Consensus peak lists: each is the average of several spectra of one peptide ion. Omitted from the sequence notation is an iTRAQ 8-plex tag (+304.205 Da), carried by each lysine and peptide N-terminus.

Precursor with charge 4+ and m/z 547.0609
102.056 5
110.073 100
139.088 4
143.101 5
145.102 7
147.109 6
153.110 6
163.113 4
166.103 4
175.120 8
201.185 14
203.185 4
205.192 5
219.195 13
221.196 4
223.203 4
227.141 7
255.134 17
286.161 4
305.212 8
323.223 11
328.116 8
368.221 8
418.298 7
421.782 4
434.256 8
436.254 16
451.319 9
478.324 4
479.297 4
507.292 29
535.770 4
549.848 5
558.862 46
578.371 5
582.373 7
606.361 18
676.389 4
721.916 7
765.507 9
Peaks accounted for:
y1 175.12
y7 765.51
y13++ 721.92
b1 436.25
b2 507.29
b3 606.36
b7++ 535.77
y10-NH3++ 549.85
a2 479.30
a3 578.37
int PDD 328.12
immonium H 110.07
intact tag 305.21
Likeliest peptide: MAVHPDDPPRPILGLPR
Est. probability: 90%
PTMs: only the fixed ones | Theoretical neutral mass: 2184.2144 Da | Explained intensity: 50% | Backbone bonds with an ion: 7 of 16 | From protein: Mannonate dehydratase (uxuA, P24215) | Position in protein: 230-246

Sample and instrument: Sample source (organism): Escherichia coli. Which fragmentation method? HCD.